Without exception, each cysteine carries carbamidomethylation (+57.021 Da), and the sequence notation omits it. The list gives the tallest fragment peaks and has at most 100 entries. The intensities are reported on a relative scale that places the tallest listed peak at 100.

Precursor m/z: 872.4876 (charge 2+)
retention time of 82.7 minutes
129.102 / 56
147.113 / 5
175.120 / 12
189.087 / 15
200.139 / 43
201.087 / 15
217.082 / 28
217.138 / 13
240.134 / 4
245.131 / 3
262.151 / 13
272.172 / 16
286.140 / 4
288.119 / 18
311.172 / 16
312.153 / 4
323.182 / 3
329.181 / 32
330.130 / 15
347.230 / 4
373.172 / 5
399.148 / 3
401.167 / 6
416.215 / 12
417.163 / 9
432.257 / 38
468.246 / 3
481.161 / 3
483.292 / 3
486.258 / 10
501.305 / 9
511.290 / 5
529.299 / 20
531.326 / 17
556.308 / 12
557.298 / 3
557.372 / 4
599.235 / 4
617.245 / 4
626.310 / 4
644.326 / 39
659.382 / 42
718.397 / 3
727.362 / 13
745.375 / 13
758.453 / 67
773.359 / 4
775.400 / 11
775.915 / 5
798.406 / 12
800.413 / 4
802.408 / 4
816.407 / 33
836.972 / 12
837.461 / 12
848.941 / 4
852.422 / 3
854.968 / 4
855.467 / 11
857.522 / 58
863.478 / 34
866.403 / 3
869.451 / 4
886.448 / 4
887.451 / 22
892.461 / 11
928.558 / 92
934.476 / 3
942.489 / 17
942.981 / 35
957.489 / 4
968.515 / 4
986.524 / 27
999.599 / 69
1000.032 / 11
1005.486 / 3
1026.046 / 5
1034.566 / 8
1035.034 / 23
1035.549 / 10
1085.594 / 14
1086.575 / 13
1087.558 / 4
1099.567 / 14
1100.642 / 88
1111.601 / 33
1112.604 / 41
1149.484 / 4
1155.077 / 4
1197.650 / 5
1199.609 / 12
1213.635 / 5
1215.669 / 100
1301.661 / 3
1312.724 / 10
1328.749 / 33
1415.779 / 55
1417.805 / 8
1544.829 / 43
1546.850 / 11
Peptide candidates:
* AKESLDTAAVVQVGISR (firm)
Modified residues: none
Precursor error: +4.6 ppm
Explained intensity: 68%
Cleavages seen: 15 of 16
Organism: Homo sapiens
Matched peaks: 175.12 [y1] | 189.09 [internal ES-CO] | 200.14 [b2] | 217.08 [internal ES] | 262.15 [y2] | 288.12 [internal DTA] | 311.17 [b3-H2O] | 312.15 [b3-NH3] | 329.18 [b3] | 416.22 [b4] | 432.26 [y4] | 501.31 [a5] | 511.29 [b5-H2O] | 529.30 [b5] | 531.33 [y5] | 626.31 [b6-H2O] | 644.33 [b6] | 659.38 [y6] | 727.36 [b7-H2O] | 745.38 [b7] | 758.45 [y7] | 798.41 [b8-H2O] | 816.41 [b8] | 836.97 [y16^2+] | 857.52 [y8] | 863.48 [p-H2O^2+] | 869.45 [b9-H2O] | 887.45 [b9] | 928.56 [y9] | 968.52 [b10-H2O] | 986.52 [b10] | 999.60 [y10] | 1085.59 [b11] | 1100.64 [y11] | 1197.65 [y12-H2O] | 1213.64 [b12] | 1215.67 [y12] | 1312.72 [b13] | 1328.75 [y13] | 1415.78 [y14] | 1544.83 [y15]

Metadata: Material from Homo sapiens was analysed. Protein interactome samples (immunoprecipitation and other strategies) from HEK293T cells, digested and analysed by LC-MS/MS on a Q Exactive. Conditions of this sample: strain: HEK293T; material: cells. Proteolysis was carried out with trypsin. How were the ions fragmented? By HCD.